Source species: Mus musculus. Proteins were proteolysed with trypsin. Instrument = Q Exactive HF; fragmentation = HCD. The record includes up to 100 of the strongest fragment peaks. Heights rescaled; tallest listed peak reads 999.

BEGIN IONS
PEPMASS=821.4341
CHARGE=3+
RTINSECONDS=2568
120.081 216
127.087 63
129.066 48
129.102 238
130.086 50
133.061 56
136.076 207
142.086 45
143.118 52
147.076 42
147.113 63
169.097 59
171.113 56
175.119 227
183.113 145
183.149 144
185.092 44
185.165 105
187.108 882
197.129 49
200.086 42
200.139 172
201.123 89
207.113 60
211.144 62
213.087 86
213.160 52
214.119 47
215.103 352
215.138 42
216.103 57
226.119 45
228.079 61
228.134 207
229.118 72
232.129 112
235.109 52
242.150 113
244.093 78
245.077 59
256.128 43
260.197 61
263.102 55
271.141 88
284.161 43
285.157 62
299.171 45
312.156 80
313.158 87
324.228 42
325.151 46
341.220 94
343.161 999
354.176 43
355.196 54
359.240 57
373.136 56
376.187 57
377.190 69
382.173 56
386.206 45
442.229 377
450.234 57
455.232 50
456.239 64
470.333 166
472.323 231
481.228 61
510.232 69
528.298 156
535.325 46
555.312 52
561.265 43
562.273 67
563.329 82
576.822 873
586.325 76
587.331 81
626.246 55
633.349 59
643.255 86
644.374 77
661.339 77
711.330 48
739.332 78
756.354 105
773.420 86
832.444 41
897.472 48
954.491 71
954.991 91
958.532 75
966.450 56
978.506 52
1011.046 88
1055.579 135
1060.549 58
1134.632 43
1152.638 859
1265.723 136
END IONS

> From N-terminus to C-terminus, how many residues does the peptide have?
Residue count: 23.

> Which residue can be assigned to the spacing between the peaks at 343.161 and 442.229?
A gap of 99.068 fits valine (V), residue mass 99.068.

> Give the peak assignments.
* 175.119 = y1
* 183.149 = int. LP-CO
* 185.165 = int. VI-CO
* 187.108 = a2
* 200.139 = int. VQ-CO
* 201.123 = int. ID-CO
* 211.144 = int. LP
* 213.160 = int. VI
* 214.119 = int. NV
* 215.103 = b2
* 228.134 = int. VQ
* 229.118 = int. ID
* 245.077 = int. DE
* 271.141 = int. GNV
* 325.151 = b3-H2O
* 341.220 = int. QVI
* 343.161 = b3
* 359.240 = y3
* 373.136 = int. DEQ
* 442.229 = b4
* 472.323 = y4
* 528.298 = y10++
* 555.312 = b5
* 576.822 = y11++
* 644.374 = y6
* 773.420 = y7
* 954.491 = y18++
* 954.991 = y18++ isotope
* 958.532 = y9
* 966.450 = b9-H2O
* 1011.046 = y19++
* 1055.579 = y10
* 1134.632 = y11-H2O
* 1152.638 = y11
* 1265.723 = y12

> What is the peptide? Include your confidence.
- DVQVIDEQGNVLPPGKEGDIAIR, confident

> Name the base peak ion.
m/z 343.161 is b3: the first 3 residues (DVQ), charge 1+.